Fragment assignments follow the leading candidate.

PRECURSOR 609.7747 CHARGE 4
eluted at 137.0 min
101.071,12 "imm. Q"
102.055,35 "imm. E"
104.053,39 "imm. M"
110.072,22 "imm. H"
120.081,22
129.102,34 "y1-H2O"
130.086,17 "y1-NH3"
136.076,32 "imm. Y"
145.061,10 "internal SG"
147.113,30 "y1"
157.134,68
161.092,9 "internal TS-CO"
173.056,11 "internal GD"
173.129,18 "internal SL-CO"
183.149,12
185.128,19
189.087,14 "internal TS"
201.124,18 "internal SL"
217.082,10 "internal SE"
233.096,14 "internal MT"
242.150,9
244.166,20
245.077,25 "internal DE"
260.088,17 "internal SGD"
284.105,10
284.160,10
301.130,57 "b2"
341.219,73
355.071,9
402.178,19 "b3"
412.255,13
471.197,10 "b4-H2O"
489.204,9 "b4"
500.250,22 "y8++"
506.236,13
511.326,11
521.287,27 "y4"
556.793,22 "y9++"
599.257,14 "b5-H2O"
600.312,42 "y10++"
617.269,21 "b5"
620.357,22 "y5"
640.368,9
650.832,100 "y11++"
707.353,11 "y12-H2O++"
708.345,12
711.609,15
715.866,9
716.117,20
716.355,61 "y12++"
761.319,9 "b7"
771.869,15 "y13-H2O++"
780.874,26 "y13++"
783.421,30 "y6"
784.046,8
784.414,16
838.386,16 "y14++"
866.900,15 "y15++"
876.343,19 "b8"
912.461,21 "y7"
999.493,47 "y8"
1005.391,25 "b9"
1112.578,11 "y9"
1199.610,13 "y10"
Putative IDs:
1) YHTSQSGDEMTSLSEYVSRMK (0.99)
Modified residues: none
Theoretical neutral mass: 2435.0733 Da
Explained intensity: 73%
Backbone bonds with an ion: 17 of 20
Taxon: Homo sapiens

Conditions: The sample was prepared from Homo sapiens. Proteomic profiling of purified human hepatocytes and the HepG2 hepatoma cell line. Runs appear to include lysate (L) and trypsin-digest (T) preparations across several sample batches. Experimental condition: method: Q Exactive, LC-MS/MS. The enzyme used for digestion was trypsin. Spectra were acquired by HCD fragmentation.